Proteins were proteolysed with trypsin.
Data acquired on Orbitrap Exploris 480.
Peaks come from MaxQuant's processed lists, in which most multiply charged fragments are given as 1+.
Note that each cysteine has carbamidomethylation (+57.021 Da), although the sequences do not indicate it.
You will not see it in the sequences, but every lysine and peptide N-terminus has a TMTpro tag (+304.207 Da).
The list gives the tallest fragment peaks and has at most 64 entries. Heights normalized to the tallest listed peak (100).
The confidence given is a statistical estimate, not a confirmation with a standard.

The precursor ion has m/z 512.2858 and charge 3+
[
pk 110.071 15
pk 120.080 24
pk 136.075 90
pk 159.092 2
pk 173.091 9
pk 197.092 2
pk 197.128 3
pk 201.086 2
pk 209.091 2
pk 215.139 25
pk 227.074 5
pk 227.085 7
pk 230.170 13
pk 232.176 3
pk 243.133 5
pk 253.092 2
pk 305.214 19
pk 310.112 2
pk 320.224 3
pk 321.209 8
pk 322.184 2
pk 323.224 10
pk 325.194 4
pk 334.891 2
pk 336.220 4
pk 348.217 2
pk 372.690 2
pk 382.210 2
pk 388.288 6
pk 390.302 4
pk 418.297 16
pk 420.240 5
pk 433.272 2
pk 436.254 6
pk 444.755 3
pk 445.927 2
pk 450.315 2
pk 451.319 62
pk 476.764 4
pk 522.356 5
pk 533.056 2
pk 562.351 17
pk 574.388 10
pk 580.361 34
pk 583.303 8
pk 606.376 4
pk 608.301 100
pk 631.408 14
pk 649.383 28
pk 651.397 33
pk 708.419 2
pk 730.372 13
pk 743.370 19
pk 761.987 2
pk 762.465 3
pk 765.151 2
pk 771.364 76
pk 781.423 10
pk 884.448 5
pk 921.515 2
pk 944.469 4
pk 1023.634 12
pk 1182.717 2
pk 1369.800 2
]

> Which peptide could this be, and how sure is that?
MGDYLAEK
Chance of being right: 0.99

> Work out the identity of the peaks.
451.319 y1+; 580.361 y2+; 651.397 y3+; 436.254 b1+; 608.301 b3+; 771.364 b4+; 884.448 b5+; 562.351 y2-H2O+; 743.370 a4+; 173.091 int(AE-CO); 201.086 int(AE); 136.075 imm(Y); 305.214 whole tag

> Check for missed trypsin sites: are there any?
Missed sites: 0.

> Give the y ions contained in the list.
y1, y2 and y3.

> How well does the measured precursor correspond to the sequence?
Using the theoretical m/z of 512.2859, one obtains an error of -0.2 ppm.

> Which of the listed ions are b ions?
b1, b3, b4 and b5.